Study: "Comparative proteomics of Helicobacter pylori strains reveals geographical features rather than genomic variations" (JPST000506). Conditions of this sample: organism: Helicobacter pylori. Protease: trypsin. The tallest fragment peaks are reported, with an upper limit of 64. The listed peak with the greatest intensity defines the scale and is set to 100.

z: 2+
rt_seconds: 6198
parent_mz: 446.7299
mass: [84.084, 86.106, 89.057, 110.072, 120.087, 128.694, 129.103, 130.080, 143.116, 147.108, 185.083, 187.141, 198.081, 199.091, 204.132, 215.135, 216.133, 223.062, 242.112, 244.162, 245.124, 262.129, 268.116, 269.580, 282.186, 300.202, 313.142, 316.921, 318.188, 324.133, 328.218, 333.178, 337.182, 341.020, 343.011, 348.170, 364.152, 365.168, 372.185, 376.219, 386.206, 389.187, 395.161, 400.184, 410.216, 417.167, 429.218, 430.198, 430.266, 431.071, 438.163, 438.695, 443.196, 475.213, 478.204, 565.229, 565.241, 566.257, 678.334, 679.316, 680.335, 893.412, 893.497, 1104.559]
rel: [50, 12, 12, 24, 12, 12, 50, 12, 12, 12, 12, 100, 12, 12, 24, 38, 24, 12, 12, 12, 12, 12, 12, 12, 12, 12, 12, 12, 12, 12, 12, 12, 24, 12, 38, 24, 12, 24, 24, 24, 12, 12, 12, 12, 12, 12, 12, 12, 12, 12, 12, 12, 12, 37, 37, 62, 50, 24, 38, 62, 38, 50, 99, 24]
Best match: TLLSNGC(cam)K
P(correct): 99%
Backbone bonds with an ion: 5 of 7
From protein: NADP-specific glutamate dehydrogenase (gdhA, P55990)
Position in protein: 335-342
Species: Helicobacter pylori
Assignments: 187.141 -> a2, 129.103 -> y1-H2O, 565.241 -> y5, 215.135 -> b2, 678.334 -> y6, 478.204 -> y4, 372.185 -> int. LSNG, 130.080 -> y1-NH3, 147.108 -> y1, 328.218 -> b3, 364.152 -> y3